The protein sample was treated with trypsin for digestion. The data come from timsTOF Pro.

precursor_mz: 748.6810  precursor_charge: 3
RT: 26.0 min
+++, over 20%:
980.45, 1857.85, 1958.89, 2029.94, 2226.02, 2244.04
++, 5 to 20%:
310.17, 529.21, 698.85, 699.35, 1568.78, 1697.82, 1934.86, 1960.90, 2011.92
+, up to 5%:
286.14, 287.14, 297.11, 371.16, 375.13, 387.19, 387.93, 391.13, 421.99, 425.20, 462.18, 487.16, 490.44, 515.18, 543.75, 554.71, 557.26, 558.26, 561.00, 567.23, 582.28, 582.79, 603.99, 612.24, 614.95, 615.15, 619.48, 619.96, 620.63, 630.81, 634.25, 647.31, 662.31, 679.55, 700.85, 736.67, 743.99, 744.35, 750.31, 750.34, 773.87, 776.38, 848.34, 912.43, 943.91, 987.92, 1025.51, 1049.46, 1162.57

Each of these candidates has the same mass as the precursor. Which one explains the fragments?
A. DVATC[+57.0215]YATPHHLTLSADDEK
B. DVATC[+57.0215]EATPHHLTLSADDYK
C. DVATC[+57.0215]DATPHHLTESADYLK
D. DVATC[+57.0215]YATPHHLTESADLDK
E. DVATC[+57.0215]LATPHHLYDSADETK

Answer: B (DVATC[+57.0215]EATPHHLTLSADDYK).

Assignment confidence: 99%
Labelled peaks:
y2 310.17
y3 425.20
y8 912.43
y9 1025.51
y10 1162.57
y12 2+ 698.85
y14 1568.78
y15 1697.82
y16 1857.85
y17 1958.89
y18 2029.94
b3 286.14
b4 387.19
b8 848.34
b14 2+ 773.87
b18 1934.86
b19 2+ 1049.46
y14-NH3 2+ 776.38
y18-H2O 2011.92
b5-H2O 529.21
prec 2244.04
internal TC[+57.0215]E 391.13
y12 2+ M+1 699.35